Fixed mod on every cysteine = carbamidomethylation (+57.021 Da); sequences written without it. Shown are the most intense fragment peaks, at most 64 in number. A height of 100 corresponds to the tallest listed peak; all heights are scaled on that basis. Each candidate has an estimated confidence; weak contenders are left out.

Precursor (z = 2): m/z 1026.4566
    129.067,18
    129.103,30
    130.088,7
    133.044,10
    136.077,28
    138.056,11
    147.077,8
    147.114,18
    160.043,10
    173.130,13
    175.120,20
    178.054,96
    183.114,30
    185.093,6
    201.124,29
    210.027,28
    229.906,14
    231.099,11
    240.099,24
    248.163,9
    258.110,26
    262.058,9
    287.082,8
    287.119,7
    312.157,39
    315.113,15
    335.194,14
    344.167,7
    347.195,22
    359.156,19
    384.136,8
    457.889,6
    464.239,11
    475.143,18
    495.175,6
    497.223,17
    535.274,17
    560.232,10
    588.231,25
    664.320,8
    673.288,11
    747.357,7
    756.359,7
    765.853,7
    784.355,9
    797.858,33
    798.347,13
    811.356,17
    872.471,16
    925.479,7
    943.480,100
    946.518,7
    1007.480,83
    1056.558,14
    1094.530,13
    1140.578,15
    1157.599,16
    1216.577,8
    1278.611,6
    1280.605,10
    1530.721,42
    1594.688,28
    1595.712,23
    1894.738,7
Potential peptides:
#1 VTEQPGCCLPVM[Oxidation]EAESTK (prob. 99%)
Theoretical neutral mass: 2050.9010 Da | Cleavages seen: 11 of 17 | Order not fixed by the main ion series: V1-T2, E3-Q4, P5-C7, C8-L9, P10-V11
Peak labels: 943.480 (y9-CH4SO+); 1007.480 (y9+); 312.157 (b3-H2O+); 797.858 (y14++); 129.103 (y1-H2O+); 183.114 (b2-H2O+); 201.124 (b2+); 1594.688 (y14+); 588.231 (internal PGCCL); 359.156 (internal TEQ); 475.143 (internal PGCC); 147.114 (y1+); 535.274 (y5+); 811.356 (y7+); 315.113 (internal PGC); 1056.558 (y10-CH4SO+); 335.194 (y3+); 173.130 (a2+); 464.239 (y4+); 673.288 (internal PVM[Oxidation]EAE); 133.044 (C(cam) immonium); 1280.605 (y11+); 248.163 (y2+); 664.320 (y6+); 130.088 (y1-NH3+); 765.853 (y14-CH4SO++); 747.357 (y7-CH4SO+); 344.167 (internal PVM[Oxidation])

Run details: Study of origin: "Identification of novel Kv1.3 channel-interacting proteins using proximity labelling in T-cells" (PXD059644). The sample derives from Homo sapiens. Sample details: strain: Jurkat clone E6-1; material: cells; medium: RPMI-1640 with 10% FBS. The proteins underwent trypsin digestion. Instrument used: Q Exactive. Multiply charged fragments may be listed at their singly charged m/z, since the data were charge-deconvoluted.